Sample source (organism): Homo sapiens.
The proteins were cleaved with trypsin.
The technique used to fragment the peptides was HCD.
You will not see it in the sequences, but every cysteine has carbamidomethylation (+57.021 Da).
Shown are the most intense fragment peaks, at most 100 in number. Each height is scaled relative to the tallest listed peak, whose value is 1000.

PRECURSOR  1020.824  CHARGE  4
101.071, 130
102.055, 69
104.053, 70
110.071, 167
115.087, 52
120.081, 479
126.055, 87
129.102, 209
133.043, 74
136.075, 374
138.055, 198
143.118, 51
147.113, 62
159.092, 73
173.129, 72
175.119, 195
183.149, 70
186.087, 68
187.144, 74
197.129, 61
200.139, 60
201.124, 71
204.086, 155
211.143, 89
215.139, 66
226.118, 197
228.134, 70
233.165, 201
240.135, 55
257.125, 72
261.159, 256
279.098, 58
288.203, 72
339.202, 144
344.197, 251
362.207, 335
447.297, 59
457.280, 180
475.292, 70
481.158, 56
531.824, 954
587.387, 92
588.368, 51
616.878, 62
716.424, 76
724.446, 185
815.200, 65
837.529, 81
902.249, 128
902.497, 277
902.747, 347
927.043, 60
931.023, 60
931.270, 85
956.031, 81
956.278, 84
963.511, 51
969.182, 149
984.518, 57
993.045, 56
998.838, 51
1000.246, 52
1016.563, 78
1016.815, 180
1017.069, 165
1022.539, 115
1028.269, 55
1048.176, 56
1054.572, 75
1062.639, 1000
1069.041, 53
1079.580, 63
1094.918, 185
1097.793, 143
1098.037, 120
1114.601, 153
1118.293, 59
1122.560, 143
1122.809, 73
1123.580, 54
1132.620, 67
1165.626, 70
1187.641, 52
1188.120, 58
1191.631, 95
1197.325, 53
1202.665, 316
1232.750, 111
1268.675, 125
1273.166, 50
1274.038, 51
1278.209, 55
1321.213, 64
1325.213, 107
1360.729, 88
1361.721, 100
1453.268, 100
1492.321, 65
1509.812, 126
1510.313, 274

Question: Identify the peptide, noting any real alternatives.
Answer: LFTLPLLHYLEVSGCGSLRAPGPGLAQGLPQLHSLVLR
Conf.: 0.98

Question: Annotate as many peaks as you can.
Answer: {"101.071": "Imm-Q", "102.055": "Imm-E", "110.071": "Imm-H", "120.081": "Imm-F", "133.043": "Imm-C(cam)", "136.075": "Imm-Y", "173.129": "int SL-28", "175.119": "y1", "183.149": "int LP-28", "186.087": "int QG", "187.144": "int TL-28", "197.129": "int TL-18", "201.124": "int SL", "211.143": "int LP", "215.139": "int TL", "226.118": "int PQ", "233.165": "a2", "257.125": "int AQG", "261.159": "b2", "288.203": "y2", "339.202": "int LPQ", "344.197": "b3-18", "362.207": "b3", "447.297": "a4", "457.280": "b4-18", "475.292": "b4", "531.824": "y9^2", "587.387": "y5", "588.368": "y10^2", "616.878": "y11^2", "716.424": "y13^2", "724.446": "y6", "837.529": "y7", "927.043": "y18^2", "969.182": "b28^3", "1016.563": "precursor-17^4", "1016.815": "precursor-17^4 13C", "1017.069": "precursor-17^4 13C2", "1062.639": "y9", "1094.918": "y31^3", "1114.601": "b20^2", "1132.620": "y32^3", "1191.631": "b22^2", "1202.665": "y34^3", "1232.750": "y11", "1268.675": "b24^2", "1274.038": "y36^3", "1321.213": "y26^2", "1325.213": "b25^2", "1360.729": "b26^2", "1453.268": "b28^2", "1509.812": "b29^2", "1510.313": "b29^2 13C"}

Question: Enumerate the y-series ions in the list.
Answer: y1, y2, y5, y6, y7, y9, y10, y11, y13, y18, y26, y31, y32, y34 and y36.

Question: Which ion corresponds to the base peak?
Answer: The ion observed at m/z 1062.639 is y9. It represents the last 9 residues (PQLHSLVLR), charge 1+.

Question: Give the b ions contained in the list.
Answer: b2, b3, b4, b20, b22, b24, b25, b26, b28 and b29.

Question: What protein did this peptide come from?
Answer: Leucine-rich repeat-containing protein 47 (LRRC47, Q8N1G4), residues 46 to 83.